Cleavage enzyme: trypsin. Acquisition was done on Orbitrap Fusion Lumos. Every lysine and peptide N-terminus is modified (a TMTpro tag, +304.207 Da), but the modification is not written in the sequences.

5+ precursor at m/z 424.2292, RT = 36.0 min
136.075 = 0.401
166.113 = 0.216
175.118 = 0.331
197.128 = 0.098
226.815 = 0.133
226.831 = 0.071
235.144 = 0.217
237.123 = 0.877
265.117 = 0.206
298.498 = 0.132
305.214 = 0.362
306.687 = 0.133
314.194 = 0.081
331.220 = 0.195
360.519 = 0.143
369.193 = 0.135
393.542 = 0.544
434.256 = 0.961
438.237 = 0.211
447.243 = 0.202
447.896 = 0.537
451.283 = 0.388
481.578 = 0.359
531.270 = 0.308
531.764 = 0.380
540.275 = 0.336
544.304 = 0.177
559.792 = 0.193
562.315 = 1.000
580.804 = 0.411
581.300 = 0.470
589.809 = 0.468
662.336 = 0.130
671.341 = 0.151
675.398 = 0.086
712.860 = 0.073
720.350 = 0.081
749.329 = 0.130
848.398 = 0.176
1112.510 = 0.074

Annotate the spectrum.
562.315 b2; 434.256 b1; 237.123 internal TY-CO; 393.542 y10^3; 447.896 y11^3; 581.300 y10-NH3^2; 589.809 y10^2; 580.804 y10-H2O^2; 136.075 Imm-Y; 531.764 y9-NH3^2; 305.214 whole tag; 481.578 y12^3; 540.275 y9^2; 175.118 y1; 531.270 y9-H2O^2; 166.113 y2^2; 438.237 y7-H2O^2; 265.117 internal TY; 447.243 y7^2; 331.220 y2; 544.304 b2-H2O; 671.341 y11^2; 360.519 y9^3; 369.193 y6^2; 298.498 y7^3; 662.336 y11-H2O^2; 675.398 b3; 720.350 y6-NH3; 314.194 y2-NH3; 712.860 y12-H2O^2

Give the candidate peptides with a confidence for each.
{"EQITYVADRPGHDRR": "99%"}

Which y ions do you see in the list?
y1, y2, y6, y7, y9, y10, y11 and y12.

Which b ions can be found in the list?
b1, b2 and b3.